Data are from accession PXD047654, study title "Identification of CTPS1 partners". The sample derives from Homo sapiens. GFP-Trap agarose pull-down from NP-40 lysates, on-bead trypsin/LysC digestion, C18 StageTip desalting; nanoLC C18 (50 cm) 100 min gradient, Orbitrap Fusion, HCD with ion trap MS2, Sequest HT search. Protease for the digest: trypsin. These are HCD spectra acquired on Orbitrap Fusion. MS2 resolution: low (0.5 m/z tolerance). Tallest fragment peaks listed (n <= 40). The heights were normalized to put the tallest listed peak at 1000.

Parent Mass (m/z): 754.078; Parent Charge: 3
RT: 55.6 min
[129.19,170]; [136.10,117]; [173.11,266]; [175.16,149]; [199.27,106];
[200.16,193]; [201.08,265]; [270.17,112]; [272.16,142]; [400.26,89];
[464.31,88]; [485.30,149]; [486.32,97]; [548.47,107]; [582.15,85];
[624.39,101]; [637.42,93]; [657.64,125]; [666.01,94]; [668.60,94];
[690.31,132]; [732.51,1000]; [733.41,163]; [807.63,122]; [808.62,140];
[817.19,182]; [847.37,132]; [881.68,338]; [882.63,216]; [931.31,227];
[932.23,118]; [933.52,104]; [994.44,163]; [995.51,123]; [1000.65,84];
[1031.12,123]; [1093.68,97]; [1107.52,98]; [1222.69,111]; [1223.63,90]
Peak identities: y17++ = 881.68 | a2 = 173.11 | b2 = 201.08 | y18++ = 931.31 | y2-H2O = 200.16 | y16++ = 817.19 | y1-H2O = 129.19 | b3 = 272.16 | y12 = 1222.69 | y11 = 1093.68 | y13++ = 668.60 | y7-H2O = 637.42 | y12 isotope = 1223.63 | b4 = 400.26
Ranking: {"SLAQVEEPAIENVKPPGSPVAK": "high"}
Modified residues: none | Elemental formula: C100H166N26O33 | Calculated mass: 2259.2111 Da | Backbone bonds with an ion: 8 of 21 | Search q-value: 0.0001 | Measured neutral mass: 2259.212 Da | Order not fixed by the main ion series: S1-L2, E7-A9, N12-K22